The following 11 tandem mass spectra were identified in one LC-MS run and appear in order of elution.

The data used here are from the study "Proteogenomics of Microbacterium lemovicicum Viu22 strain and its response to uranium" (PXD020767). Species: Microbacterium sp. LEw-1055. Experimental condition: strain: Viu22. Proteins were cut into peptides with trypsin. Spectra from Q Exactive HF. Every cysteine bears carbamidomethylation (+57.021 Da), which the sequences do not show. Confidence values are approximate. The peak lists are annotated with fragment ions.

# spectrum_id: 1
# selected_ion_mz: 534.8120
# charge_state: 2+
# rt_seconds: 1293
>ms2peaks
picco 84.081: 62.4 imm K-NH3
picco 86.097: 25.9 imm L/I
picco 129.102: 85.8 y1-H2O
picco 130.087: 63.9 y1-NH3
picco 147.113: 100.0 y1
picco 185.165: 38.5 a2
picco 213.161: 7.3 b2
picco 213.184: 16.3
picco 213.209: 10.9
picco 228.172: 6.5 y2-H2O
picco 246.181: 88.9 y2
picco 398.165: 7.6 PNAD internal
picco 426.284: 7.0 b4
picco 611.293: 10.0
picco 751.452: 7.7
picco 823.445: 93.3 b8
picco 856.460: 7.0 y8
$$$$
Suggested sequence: VLGRPNADVK (confidence 90%)
Explained intensity: 93%
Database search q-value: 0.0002
Residues whose order the peaks leave open: V1-L2, G3-R4, P5-D8

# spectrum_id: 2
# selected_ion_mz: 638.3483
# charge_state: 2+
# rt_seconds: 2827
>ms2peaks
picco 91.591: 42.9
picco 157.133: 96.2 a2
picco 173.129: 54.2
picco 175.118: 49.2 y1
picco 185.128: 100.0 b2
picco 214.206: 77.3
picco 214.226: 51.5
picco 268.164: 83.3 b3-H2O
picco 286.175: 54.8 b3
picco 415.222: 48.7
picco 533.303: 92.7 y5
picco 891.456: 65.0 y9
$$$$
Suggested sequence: ALTVTAADGTVTR (confidence 90%)
Explained intensity: 66%
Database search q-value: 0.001
Residues whose order the peaks leave open: A1-L2, T5-D8, G9-T12

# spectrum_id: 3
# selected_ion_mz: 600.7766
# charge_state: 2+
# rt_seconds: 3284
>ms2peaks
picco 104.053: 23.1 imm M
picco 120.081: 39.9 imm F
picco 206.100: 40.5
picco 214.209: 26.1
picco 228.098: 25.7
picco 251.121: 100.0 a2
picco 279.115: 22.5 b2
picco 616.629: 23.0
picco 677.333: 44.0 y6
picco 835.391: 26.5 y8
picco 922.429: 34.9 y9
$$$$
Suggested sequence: MFSSAPNSFGR (confidence 90%)
Explained intensity: 72%
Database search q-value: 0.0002
Residues whose order the peaks leave open: M1-F2, S4-A5, P6-R11

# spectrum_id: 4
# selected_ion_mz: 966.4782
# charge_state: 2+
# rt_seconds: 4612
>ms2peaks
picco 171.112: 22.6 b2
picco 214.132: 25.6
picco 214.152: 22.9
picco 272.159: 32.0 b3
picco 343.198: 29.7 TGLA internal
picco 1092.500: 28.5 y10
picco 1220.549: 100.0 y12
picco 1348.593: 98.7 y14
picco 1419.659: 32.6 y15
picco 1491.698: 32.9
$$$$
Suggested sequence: AVTGLAAGAGADADDVAMVTR (confidence 90%)
Explained intensity: 81%
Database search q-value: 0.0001
Residues whose order the peaks leave open: A1-V2, G4-A6, G8-A9, G10-A11, D12-R21

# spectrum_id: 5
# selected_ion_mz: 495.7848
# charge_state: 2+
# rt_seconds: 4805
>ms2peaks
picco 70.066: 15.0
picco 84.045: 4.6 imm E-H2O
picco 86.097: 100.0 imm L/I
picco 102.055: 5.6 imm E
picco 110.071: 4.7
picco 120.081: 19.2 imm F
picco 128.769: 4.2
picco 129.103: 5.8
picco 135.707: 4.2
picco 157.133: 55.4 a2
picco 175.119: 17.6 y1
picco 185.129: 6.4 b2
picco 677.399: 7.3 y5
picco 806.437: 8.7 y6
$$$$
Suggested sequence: ALEEIFIR (confidence 90%)
Explained intensity: 87%
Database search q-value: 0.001
Residues whose order the peaks leave open: A1-L2, E4-I7

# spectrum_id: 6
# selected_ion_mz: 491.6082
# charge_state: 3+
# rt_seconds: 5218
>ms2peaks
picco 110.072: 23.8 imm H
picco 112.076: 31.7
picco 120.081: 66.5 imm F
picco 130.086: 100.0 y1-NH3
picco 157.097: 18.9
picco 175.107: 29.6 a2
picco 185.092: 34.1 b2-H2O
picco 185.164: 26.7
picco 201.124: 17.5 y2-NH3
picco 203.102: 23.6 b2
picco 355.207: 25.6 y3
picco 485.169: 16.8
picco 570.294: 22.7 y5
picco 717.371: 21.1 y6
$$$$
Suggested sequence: TTVILDIFSQHAK (confidence 90%)
Explained intensity: 79%
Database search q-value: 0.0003
Residues whose order the peaks leave open: V3-I7, S9-Q10, H11-K13

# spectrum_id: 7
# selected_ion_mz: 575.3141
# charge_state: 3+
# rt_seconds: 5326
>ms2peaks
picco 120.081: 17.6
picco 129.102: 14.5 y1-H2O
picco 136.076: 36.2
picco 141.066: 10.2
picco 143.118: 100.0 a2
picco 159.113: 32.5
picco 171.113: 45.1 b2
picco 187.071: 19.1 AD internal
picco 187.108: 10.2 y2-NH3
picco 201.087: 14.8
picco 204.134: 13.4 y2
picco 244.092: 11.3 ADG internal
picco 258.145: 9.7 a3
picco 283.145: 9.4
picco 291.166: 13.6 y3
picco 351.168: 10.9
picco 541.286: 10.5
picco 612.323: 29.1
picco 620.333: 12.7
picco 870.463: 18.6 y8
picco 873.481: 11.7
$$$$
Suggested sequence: VADGIEGLVHISELSGK (confidence 90%)
Explained intensity: 57%
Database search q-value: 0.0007
Residues whose order the peaks leave open: V1-A2, D3-V9, H10-L14, G16-K17

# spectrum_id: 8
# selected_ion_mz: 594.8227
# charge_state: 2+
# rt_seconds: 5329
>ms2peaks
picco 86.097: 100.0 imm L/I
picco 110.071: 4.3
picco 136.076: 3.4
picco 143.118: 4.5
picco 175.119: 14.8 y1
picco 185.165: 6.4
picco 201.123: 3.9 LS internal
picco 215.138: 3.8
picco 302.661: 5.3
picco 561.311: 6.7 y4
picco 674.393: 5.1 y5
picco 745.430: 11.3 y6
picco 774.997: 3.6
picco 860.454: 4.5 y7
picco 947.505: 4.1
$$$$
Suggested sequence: GALSDAILWSR (confidence 99%)
Explained intensity: 81%
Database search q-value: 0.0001
Residues whose order the peaks leave open: G1-S4, L8-S10

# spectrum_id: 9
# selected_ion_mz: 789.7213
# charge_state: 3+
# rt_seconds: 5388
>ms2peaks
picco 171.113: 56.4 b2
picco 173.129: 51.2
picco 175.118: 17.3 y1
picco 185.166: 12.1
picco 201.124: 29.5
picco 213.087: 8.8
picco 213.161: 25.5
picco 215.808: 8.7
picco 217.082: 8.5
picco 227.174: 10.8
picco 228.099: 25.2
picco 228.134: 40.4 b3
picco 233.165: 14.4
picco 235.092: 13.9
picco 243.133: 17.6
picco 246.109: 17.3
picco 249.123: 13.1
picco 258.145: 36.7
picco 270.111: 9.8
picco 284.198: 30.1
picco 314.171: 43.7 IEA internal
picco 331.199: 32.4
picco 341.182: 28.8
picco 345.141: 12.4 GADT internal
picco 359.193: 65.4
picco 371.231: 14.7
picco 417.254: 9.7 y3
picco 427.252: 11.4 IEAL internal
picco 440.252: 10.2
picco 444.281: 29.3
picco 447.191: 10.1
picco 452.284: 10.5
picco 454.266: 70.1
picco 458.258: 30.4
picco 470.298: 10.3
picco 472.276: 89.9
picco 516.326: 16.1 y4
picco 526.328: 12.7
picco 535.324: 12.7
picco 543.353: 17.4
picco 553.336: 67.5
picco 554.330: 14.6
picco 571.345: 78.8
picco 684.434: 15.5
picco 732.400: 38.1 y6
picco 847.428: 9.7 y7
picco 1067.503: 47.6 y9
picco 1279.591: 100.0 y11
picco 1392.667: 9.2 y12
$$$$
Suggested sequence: AVGADTFIEALPDGYDTDVNKR (confidence 90%)
Explained intensity: 30%
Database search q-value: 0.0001
Residues whose order the peaks leave open: A1-V2, A4-A10, P12-D13, G14-Y15, T17-D18, N20-K21

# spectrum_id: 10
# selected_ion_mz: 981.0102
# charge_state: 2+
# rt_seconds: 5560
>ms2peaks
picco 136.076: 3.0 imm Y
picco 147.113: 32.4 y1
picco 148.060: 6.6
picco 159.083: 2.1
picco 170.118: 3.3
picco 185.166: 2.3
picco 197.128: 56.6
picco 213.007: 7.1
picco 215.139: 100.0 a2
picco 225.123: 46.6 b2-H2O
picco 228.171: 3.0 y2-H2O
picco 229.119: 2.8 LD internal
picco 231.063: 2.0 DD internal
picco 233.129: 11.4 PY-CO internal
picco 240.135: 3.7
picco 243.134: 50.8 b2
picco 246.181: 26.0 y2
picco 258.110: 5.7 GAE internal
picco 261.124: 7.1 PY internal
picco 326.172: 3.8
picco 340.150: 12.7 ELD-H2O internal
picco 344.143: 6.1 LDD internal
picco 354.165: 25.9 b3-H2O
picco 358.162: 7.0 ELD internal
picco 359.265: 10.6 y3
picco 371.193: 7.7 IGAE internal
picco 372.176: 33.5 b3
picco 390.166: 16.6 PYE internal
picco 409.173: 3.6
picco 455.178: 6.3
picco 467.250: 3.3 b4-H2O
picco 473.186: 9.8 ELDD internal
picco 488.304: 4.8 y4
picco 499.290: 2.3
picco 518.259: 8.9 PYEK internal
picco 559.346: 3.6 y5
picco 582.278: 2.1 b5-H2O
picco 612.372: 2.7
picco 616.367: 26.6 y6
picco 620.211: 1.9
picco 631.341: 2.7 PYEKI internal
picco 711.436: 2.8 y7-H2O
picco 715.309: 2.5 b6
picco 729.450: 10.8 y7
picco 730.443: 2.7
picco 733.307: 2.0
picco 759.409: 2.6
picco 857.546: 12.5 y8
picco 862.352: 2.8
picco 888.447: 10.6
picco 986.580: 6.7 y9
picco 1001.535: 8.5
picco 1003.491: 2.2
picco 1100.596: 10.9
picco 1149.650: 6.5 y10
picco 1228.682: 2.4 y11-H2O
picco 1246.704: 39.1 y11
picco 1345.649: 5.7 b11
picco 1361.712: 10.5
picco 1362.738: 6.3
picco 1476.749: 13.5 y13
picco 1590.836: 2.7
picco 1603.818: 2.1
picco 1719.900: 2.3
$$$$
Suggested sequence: EIELDDPYEKIGAELVK (confidence 99%)
Explained intensity: 77%
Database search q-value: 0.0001
Residues whose order the peaks leave open: E1-I2

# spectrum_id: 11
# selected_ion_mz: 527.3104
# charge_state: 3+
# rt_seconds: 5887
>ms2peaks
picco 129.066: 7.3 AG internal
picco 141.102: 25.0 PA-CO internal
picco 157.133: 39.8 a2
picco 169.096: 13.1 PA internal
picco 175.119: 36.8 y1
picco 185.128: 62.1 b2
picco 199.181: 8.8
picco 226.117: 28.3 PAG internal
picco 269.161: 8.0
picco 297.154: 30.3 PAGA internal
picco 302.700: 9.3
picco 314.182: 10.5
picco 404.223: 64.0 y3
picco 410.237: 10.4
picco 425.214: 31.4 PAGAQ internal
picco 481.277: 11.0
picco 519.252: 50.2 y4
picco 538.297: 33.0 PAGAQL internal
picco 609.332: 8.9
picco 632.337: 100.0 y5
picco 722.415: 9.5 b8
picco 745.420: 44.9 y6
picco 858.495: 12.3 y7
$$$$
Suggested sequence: IALPAGAQLIIDTQR (confidence 99%)
Explained intensity: 90%
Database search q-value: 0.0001
Residues whose order the peaks leave open: I1-A2, L3-Q8, T13-Q14